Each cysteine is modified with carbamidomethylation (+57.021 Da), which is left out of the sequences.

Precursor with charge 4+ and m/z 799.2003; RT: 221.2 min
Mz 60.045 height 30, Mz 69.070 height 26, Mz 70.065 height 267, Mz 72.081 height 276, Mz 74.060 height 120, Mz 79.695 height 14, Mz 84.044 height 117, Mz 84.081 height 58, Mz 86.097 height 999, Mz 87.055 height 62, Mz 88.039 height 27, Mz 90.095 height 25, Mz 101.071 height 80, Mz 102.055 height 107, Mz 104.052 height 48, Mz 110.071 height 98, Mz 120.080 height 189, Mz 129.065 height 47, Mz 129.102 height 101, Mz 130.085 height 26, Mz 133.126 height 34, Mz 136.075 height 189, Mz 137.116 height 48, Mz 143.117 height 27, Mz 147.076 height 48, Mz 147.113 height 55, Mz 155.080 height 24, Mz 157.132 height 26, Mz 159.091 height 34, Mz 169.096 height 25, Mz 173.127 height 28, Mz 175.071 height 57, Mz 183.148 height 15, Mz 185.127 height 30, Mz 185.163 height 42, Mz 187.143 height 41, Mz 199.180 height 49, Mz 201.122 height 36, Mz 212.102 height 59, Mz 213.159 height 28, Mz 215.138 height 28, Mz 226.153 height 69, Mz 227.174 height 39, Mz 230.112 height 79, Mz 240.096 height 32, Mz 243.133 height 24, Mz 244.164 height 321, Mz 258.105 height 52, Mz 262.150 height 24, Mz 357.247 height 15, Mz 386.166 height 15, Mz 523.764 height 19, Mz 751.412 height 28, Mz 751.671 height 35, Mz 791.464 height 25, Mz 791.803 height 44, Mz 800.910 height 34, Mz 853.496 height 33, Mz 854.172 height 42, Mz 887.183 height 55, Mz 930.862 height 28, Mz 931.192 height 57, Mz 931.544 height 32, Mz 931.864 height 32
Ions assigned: 60.045 (a1) | 70.065 (imm P) | 74.060 (y1^2) | 84.044 (imm E-H2O) | 84.081 (imm K-NH3) | 86.097 (imm L/I) | 88.039 (imm D) | 101.071 (imm Q) | 102.055 (imm E) | 104.052 (imm M) | 110.071 (imm H) | 120.080 (imm F) | 129.065 (internal-GA) | 129.102 (y1-H2O) | 130.085 (y1-NH3) | 147.076 (a2) | 147.113 (y1) | 157.132 (internal-AL-CO) | 159.091 (imm W) | 173.127 (internal-LS-CO) | 175.071 (b2) | 185.127 (internal-AL) | 199.180 (internal-IL-CO) | 201.122 (internal-LS) | 212.102 (internal-TQ-H2O) | 215.138 (internal-EI-CO) | 226.153 (y2-H2O) | 227.174 (internal-IL) | 230.112 (internal-TQ) | 243.133 (internal-EI) | 244.164 (y2) | 258.105 (b3-H2O) | 357.247 (y3) | 386.166 (b4-H2O) | 791.464 (y21^3) | 791.803 (y21^3 isotope) | 853.496 (y22^3) | 887.183 (y23^3) | 930.862 (y24^3) | 931.192 (y24^3 isotope)
Leading candidate: SSTQMTWGALFRHEILSRDPLLLAIIPK, 90%
Monoisotopic mass: 3192.7482 Da; Precursor mass error: +7.5 ppm; Matched intensity: 76%; Cleavages seen: 8 of 27; From protein: Exportin-5 (XPO5, Q9HAV4); Location: 369-396; Order not shown by the fragments: T3-Q4, G8-I25

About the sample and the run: Derived from Homo sapiens. Experimental condition: strain: U2OS; material: cells; method: SILAC labelling, Q Exactive. The protease here was trypsin. Fragmentation: HCD.